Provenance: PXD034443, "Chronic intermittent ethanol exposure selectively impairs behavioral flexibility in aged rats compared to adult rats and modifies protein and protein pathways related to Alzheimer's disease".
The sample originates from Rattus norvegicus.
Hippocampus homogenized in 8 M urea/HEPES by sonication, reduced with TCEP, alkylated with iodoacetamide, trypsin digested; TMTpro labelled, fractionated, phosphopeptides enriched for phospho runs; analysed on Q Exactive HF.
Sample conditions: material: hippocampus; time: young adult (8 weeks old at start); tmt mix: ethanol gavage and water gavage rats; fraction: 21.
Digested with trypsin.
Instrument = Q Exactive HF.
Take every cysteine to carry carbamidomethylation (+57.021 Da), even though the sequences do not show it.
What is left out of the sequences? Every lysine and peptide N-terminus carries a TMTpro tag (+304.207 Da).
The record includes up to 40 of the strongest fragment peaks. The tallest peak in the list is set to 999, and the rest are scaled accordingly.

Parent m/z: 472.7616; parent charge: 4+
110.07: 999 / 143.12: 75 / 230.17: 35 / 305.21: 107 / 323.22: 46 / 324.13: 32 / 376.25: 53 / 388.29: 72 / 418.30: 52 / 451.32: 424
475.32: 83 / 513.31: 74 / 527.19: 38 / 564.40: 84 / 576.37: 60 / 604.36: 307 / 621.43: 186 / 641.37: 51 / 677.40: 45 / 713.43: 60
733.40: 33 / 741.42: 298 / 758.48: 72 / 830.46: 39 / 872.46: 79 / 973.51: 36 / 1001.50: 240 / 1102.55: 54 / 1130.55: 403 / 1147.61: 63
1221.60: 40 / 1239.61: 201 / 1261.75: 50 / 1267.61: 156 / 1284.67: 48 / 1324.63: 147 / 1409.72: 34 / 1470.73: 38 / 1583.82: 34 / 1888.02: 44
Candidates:
#1 IGEHMEEHGIK [confident, 99%]
Mods: only the fixed ones
Elemental formula: C70[13C]14H136N18[15N]4O24S
Calculated monoisotopic mass: 1887.0170 Da
Matched intensity: 86%
Cleavages seen: 10 of 10
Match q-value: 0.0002
Observed mass: 1887.017 Da
Fragment annotation: 110.07 (imm H) | 305.21 (tag ion) | 324.13 (internal-GEH) | 418.30 (b1) | 451.32 (y1) | 475.32 (b2) | 527.19 (internal-EHME) | 564.40 (y2) | 576.37 (a3) | 604.36 (b3) | 621.43 (y3) | 713.43 (a4) | 741.42 (b4) | 758.48 (y4) | 872.46 (b5) | 973.51 (a6) | 1001.50 (b6) | 1102.55 (a7) | 1130.55 (b7) | 1147.61 (y7) | 1239.61 (a8) | 1267.61 (b8) | 1284.67 (y8) | 1324.63 (b9) | 1470.73 (y10) | 1888.02 (prec)